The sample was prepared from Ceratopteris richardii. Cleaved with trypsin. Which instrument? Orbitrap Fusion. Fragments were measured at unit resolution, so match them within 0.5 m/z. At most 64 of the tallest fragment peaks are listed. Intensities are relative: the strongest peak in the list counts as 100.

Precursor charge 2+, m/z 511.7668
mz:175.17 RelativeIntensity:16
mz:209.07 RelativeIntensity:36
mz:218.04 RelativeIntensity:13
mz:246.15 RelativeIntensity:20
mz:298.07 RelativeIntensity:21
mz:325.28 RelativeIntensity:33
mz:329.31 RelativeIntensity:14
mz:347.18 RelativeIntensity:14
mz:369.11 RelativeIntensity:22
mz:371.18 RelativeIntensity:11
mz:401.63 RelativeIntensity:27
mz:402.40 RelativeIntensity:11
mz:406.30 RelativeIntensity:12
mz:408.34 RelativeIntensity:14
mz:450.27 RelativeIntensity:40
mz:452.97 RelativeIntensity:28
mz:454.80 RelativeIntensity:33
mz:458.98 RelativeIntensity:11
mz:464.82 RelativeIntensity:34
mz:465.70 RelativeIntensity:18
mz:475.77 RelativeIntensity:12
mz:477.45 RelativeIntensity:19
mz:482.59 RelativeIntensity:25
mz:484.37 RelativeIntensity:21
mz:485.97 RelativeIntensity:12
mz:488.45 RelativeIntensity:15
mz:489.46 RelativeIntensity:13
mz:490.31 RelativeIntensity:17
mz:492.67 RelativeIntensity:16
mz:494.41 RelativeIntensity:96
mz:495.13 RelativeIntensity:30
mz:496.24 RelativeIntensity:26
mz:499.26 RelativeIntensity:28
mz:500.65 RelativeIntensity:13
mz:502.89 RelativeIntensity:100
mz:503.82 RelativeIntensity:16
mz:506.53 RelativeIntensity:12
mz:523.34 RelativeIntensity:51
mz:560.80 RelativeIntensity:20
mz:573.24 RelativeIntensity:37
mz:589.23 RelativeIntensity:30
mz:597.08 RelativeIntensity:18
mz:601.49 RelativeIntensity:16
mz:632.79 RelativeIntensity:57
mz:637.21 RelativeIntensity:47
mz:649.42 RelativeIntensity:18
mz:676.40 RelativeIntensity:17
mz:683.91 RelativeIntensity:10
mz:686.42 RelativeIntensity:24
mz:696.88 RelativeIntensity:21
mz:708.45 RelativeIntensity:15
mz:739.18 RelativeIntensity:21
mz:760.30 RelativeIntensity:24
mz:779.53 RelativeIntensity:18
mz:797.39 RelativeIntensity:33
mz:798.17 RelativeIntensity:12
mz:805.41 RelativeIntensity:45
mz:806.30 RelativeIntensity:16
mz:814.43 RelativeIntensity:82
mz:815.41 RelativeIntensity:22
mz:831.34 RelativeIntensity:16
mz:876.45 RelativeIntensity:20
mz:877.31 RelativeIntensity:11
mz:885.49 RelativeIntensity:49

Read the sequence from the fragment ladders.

A neutral mass of 1021.519 Da follows from the precursor at m/z 511.7668 with charge 2+.

y ladder (C-terminus first), start = water + proton (19.018):
y2 218.04: +199.02 = a gap that may be A + K/Q (this step gives no order)
y3 347.18: +129.14 = E
y5 573.24: +226.06 = a gap that may be E + P, or L/I + L/I (this step gives no order)
y6 686.42: +113.18 = L/I
y7 814.43: +128.01 = K/Q
y8 885.49: +71.06 = A
From the last y ion to the intact peptide (MH+): 137.04 = H

b series, N-terminal residue first, counted from a proton (1.007):
b2 209.07: +208.06 = a gap that may be A + H (this step gives no order)
b4 450.27: +241.20 = a gap that may be K/Q + L/I (this step gives no order)
b6 676.40: +226.13 = a gap that may be E + P, or L/I + L/I (this step gives no order)
b7 805.41: +129.01 = E
b8 876.45: +71.04 = A
Remaining mass between the last b ion and MH+ - H2O: 128.07 = K/Q

Combined: HA(K/Q)L<226.13>EA(K/Q). These steps give only the mass of each gap. Mass does not tell L from I, so L stands for either.

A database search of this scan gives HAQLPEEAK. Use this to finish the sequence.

The gap of 226.13 is PE, calculated 226.095.
Whole peptide: calculated 1021.519 Da, measured 1021.519.

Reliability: confident
Fragment ions:
- 209.07: b2
- 218.04: y2
- 347.18: y3
- 450.27: b4
- 502.89: prec-H2O^2
- 573.24: y5
- 676.40: b6
- 686.42: y6
- 805.41: b7
- 806.30: b7 13C
- 814.43: y7
- 815.41: y7 13C
- 876.45: b8
- 877.31: b8 13C
- 885.49: y8